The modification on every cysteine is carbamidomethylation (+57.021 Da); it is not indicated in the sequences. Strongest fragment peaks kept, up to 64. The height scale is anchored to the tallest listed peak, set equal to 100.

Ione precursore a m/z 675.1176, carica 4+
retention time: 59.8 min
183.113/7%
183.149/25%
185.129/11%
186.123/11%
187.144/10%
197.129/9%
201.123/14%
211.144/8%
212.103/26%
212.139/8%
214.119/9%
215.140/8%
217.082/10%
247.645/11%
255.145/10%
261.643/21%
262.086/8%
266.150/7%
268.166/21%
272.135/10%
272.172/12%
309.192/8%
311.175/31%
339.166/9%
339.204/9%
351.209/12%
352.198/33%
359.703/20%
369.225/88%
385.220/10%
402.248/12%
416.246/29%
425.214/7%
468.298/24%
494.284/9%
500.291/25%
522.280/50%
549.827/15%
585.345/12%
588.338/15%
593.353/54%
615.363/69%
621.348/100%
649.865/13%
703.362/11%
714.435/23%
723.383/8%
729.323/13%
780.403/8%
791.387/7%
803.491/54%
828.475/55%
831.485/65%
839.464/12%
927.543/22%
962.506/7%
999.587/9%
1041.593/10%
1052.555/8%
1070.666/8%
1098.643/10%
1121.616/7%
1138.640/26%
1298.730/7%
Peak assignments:
- 183.149: internal-PI-CO
- 186.123: internal-NV-CO
- 197.129: internal-VP
- 211.144: internal-PI
- 212.103: internal-NP
- 214.119: internal-NV
- 255.145: y2-NH3
- 261.643: b4++
- 262.086: internal-M[+15.9949]N
- 268.166: internal-PAV
- 272.135: b2
- 272.172: y2
- 311.175: b5++
- 339.204: internal-PAVA
- 352.198: y3-NH3
- 359.703: b6++
- 369.225: y3
- 385.220: b3
- 416.246: b7++
- 425.214: internal-NPNV
- 468.298: y4
- 494.284: a4
- 500.291: b9++
- 522.280: b4
- 549.827: b10++
- 585.345: b11++
- 593.353: a5
- 615.363: y5
- 621.348: b5
- 649.865: b12++
- 714.435: y6
- 723.383: b13++
- 780.403: b14++
- 803.491: a7
- 828.475: y7
- 831.485: b7
- 927.543: y8
- 1041.593: y9
- 1098.643: b10
- 1121.616: y10-NH3
- 1138.640: y10
- 1298.730: b12
Assignment: RDLHVPIPAVAEM[+15.9949]NPNVNVFVPPR
Reliability: high
Modifications: oxidation on M13
Theoretical neutral mass: 2696.4221 Da
Precursor mass error: +7.1 ppm
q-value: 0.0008
Termini: one end was not made by the enzyme
Order taken from the database: R1-D2, P8-A9, P23-R24

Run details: Cleaved with trypsin. Acquisition details: instrument Q Exactive, fragmentation HCD.